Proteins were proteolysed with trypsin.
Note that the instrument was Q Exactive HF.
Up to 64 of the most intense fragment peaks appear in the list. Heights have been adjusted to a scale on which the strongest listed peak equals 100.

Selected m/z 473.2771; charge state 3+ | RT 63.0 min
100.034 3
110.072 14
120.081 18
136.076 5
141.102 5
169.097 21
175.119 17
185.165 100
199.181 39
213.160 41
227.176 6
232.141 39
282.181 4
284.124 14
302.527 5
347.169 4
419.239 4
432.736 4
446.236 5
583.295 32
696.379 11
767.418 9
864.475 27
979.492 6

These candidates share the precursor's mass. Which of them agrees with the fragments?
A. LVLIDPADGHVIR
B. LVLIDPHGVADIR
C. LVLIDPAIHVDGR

Chosen: C (LVLIDPAIHVDGR). A count of matched b and y ions gives 7 for A, 6 for B and 11 for C.

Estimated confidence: 99%
Ions assigned: 175.12 y(1), 232.14 y(2), 347.17 y(3), 446.24 y(4), 583.30 y(5), 696.38 y(6), 767.42 y(7), 864.48 y(8), 432.74 y(8)²⁺, 979.49 y(9), 213.16 b(2), 185.17 a(2), 141.10 int(PA-CO), 169.10 int(PA), 199.18 int(LI-CO), 227.18 int(LI), 282.18 int(PAI), 284.12 int(DPA), 419.24 int(PAIH), 110.07 immonium H